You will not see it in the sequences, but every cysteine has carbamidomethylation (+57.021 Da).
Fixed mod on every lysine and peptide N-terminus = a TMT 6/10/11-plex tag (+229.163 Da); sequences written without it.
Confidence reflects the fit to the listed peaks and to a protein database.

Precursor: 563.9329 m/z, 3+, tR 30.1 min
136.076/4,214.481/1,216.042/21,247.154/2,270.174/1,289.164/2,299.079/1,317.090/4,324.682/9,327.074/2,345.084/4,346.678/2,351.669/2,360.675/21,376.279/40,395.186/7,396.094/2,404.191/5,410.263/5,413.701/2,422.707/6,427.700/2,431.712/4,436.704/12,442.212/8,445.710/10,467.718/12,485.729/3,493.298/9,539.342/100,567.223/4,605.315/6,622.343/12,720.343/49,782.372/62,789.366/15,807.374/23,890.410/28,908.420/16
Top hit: DNNFYSVEIGDST [very weak, 35%]; alternatively anything else [moderate, 65%]
Precursor neutral mass: 1688.777 Da
Fragment ions: Y immonium (136.076), b2-NH3 (442.212), b4 (720.343), y8-H2O (789.366), y8 (807.374)

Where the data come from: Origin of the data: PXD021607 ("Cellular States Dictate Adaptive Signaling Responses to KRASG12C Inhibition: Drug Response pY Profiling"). The biological source of the sample is Homo sapiens. Enzyme: trypsin. What were the spectra measured on? Q Exactive.